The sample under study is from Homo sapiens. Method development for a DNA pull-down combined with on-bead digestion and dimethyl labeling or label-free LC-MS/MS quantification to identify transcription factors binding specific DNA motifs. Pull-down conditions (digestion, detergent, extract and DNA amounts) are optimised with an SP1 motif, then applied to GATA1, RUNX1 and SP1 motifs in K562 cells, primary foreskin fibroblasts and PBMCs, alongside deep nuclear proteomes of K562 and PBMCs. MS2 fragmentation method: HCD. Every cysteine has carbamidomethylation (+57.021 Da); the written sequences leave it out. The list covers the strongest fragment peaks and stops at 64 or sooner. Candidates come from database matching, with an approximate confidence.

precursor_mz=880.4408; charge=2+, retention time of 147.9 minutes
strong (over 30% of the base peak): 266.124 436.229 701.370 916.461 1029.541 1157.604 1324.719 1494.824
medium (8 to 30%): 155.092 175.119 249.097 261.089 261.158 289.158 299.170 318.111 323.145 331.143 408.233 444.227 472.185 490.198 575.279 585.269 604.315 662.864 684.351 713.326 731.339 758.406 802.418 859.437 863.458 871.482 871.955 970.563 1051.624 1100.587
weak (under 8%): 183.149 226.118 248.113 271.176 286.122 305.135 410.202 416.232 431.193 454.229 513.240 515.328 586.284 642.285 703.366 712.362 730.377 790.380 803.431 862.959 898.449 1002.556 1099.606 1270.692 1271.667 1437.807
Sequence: ATMEGIGAIGGTPPAFNR
Confidence: 0.99
Modifications: none; Calculated monoisotopic mass: 1758.8723 Da; Protein: Non-POU domain-containing octamer-binding protein (NONO, Q15233); Measured neutral mass: 1758.867 Da; Order not fixed by the main ion series: A1-G5, P14-A15
Annotated peaks:
mz,ion
175.119,y1
289.158,y2
436.229,y3
604.315,y5
701.370,y6
802.418,y7
859.437,y8
916.461,y9
1029.541,y10
1100.587,y11
1157.604,y12
1270.692,y13
490.198,b5
731.339,b8
684.351,y6-NH3
898.449,y9-H2O
286.122,b3-H2O
472.185,b5-H2O
585.269,b6-H2O
642.285,b7-H2O
713.326,b8-H2O
261.089,int(ME)
299.170,int(GIGA)
318.111,int(MEG)
431.193,int(MEGI)